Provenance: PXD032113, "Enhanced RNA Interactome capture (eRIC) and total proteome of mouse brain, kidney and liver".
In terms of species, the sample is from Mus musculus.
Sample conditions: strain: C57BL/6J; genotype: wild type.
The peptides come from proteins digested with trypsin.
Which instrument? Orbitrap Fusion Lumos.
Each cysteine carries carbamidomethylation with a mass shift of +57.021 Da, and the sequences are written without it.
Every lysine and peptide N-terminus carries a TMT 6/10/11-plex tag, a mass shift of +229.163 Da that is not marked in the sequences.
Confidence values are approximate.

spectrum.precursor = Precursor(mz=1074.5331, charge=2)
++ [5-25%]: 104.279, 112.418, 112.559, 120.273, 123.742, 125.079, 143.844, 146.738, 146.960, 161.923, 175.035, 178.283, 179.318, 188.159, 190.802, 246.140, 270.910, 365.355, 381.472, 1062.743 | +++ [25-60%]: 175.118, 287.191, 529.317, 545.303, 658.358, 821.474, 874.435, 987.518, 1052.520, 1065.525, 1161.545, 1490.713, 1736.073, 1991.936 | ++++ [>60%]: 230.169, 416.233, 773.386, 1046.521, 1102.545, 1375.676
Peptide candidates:
#1 GELEDTLDSTNAQQELR: 99%
Error: -1.3 ppm | Share of listed intensity explained: 64% | Protein match: Myosin-14 (Myh14, Q6URW6) | Precursor neutral mass: 2147.052 Da
Fragment assignments:
y1 175.118
whole tag 230.169
b1 287.191
b2 416.233
b3 529.317
y4 545.303
b4 658.358
b5 773.386
b6 874.435
b7 987.518
y9 1046.521
prec-H2O(2+) 1065.525
b8 1102.545
y10 1161.545
y12 1375.676
y13 1490.713